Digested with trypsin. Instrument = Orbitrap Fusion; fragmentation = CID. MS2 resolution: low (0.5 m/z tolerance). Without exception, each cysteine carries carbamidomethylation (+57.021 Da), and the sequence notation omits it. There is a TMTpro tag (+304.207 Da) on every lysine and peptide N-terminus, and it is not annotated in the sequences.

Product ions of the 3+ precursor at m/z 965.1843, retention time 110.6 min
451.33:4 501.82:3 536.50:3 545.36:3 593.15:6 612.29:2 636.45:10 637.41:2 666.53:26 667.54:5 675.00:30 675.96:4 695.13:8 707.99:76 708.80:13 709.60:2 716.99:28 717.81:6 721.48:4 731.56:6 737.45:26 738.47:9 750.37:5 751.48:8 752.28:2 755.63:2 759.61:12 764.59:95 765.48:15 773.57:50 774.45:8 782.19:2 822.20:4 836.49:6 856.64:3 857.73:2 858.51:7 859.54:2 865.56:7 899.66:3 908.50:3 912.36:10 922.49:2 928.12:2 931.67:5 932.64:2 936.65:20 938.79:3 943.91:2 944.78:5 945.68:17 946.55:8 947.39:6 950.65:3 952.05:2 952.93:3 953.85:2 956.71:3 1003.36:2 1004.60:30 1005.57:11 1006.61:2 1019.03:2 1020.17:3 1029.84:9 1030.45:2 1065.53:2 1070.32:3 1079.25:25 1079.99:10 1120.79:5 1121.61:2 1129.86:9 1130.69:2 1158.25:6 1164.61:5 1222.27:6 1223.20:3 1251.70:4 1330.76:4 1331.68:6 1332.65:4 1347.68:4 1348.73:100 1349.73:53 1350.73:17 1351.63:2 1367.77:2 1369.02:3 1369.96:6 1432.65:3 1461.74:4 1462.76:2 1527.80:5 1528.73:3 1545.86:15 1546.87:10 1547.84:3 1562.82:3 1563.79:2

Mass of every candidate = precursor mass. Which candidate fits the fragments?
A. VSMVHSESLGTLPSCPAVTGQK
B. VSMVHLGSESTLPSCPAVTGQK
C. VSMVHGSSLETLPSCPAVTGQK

Candidate C, VSMVHGSSLETLPSCPAVTGQK.

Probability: 0.99
Peak labels:
- y1, 451.33
- y3, 636.45
- y3 M+1, 637.41
- b10²⁺, 666.53
- y10²⁺, 675.00
- b11-H2O²⁺, 707.99
- b11²⁺, 716.99
- b4, 721.48
- y11²⁺, 731.56
- y4, 737.45
- y4 M+1, 738.47
- b12-H2O²⁺, 764.59
- b12²⁺, 773.57
- y5, 836.49
- b5, 858.51
- b5 M+1, 859.54
- b14²⁺, 865.56
- b15-H2O²⁺, 936.65
- b15²⁺, 945.68
- y7, 1004.60
- y7 M+1, 1005.57
- b17²⁺, 1029.84
- b18²⁺, 1079.25
- b19²⁺, 1129.86
- b20²⁺, 1158.25
- y8, 1164.61
- b21²⁺, 1222.27
- y9, 1251.70
- y10-H2O, 1330.76
- y10, 1348.73
- y10 M+1, 1349.73
- b11, 1432.65
- y11, 1461.74
- y11 M+1, 1462.76
- b12-H2O, 1527.80
- b12-H2O M+1, 1528.73
- b12, 1545.86
- b12 M+1, 1546.87
- y12, 1562.82
- y12 M+1, 1563.79